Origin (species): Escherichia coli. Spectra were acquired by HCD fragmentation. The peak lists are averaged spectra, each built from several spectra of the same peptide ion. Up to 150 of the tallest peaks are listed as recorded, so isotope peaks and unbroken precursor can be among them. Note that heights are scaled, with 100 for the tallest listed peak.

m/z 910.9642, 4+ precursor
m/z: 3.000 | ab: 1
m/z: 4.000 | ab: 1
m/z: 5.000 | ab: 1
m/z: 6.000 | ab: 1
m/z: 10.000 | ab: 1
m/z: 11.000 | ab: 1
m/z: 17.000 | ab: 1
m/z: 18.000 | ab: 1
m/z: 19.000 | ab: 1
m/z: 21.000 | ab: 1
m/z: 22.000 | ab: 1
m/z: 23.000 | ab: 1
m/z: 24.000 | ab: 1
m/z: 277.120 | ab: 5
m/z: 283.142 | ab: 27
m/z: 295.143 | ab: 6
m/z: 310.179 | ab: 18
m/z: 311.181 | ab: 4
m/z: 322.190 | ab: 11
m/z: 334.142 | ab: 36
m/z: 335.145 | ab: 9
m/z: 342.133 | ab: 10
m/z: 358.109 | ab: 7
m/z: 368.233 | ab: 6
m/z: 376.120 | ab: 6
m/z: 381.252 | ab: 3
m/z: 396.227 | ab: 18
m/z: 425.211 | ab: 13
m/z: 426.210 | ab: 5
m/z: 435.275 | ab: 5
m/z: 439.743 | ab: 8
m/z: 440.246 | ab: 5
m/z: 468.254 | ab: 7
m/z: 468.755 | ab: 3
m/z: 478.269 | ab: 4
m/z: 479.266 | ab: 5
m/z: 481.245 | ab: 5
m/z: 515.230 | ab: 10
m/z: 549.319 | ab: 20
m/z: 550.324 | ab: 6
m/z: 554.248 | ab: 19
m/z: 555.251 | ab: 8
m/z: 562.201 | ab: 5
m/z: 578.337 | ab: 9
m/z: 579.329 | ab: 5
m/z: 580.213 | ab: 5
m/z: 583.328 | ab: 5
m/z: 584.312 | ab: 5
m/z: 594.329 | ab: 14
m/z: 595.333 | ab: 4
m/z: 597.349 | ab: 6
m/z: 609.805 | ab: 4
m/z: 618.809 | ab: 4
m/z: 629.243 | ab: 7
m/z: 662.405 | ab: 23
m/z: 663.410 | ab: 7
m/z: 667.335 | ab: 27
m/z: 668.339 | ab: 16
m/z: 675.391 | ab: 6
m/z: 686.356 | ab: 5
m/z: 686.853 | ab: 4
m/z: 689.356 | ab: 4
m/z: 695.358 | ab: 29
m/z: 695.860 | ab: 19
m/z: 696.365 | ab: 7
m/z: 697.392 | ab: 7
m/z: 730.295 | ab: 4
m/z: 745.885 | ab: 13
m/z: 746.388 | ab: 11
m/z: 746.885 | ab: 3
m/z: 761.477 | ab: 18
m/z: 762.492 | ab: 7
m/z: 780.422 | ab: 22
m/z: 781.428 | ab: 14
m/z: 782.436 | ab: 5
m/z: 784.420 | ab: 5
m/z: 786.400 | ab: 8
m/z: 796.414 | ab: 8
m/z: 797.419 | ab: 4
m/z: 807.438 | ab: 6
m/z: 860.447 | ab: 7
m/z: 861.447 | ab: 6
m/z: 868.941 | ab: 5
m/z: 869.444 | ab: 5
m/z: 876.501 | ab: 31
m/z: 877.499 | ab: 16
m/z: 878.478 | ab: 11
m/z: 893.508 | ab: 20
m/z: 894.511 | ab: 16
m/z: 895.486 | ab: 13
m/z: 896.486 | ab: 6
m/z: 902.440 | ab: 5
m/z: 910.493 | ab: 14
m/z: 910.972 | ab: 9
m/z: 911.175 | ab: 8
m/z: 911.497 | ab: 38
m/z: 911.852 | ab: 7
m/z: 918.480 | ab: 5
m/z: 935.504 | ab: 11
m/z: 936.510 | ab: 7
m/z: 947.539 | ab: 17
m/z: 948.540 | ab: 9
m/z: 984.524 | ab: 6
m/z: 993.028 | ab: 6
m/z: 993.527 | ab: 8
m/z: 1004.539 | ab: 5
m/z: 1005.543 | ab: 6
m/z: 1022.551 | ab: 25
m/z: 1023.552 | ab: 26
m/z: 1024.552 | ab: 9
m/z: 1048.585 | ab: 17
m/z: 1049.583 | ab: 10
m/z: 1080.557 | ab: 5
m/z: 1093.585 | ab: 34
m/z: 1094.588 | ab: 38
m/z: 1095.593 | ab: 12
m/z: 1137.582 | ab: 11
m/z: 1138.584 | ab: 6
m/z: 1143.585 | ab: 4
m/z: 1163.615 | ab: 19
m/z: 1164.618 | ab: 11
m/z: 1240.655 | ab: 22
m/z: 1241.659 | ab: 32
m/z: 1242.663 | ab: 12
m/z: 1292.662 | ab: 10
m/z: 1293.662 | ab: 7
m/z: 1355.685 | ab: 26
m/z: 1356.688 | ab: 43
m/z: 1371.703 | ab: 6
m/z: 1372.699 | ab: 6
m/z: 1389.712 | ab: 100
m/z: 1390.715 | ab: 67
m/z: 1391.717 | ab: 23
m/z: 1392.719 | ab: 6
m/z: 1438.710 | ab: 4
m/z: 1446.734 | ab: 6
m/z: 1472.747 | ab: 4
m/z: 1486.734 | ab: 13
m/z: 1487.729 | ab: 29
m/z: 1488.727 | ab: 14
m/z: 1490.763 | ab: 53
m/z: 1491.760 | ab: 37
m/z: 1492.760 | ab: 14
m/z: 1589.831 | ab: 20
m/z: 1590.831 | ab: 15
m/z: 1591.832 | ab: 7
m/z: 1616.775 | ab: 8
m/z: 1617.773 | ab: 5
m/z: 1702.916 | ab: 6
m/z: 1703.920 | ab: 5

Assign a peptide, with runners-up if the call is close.
- AMPNTPALVNAGMTSVTPNALVTPEDTADVLNIFR (prob. 99%)

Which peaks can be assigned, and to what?
283.142 int(PNA), 322.190 y2, 342.133 int(PED), 381.252 int(PALV), 396.227 int(PNAL), 435.275 y3, 481.245 int(PNTPA), 515.230 b5, 549.319 y4, 550.324 y4+i, 594.329 int(PNTPAL), 595.333 int(PNTPAL)+i, 629.243 int(PEDTAD), 662.405 y5, 663.410 y5+i, 686.356 y12-H2O(2+), 686.853 y12-H2O(2+)+i, 695.358 y12(2+), 695.860 y12(2+)+i, 696.365 y12(2+)+2i, 745.885 y13(2+), 746.388 y13(2+)+i, 746.885 y13(2+)+2i, 761.477 y6, 762.492 y6+i, 796.414 b8, 797.419 b8+i, 860.447 y33(4+), 876.501 y7, 877.499 y7+i, 895.486 b9, 896.486 b9+i, 910.972 precursor(4+), 935.504 y17-H2O(2+), 947.539 y8, 948.540 y8+i, 984.524 y18-NH3(2+), 993.028 y18(2+), 993.527 y18(2+)+i, 1048.585 y9, 1049.583 y9+i, 1080.557 b11, 1137.582 b12, 1138.584 b12+i, 1163.615 y10, 1164.618 y10+i, 1292.662 y11, 1293.662 y11+i, 1371.703 y12-H2O, 1372.699 y12-H2O+i, 1389.712 y12, 1390.715 y12+i, 1391.717 y12+2i, 1392.719 y12+3i, 1472.747 y13-H2O, 1490.763 y13, 1491.760 y13+i, 1492.760 y13+2i, 1589.831 y14, 1590.831 y14+i, 1591.832 y14+2i, 1702.916 y15, 1703.920 y15+i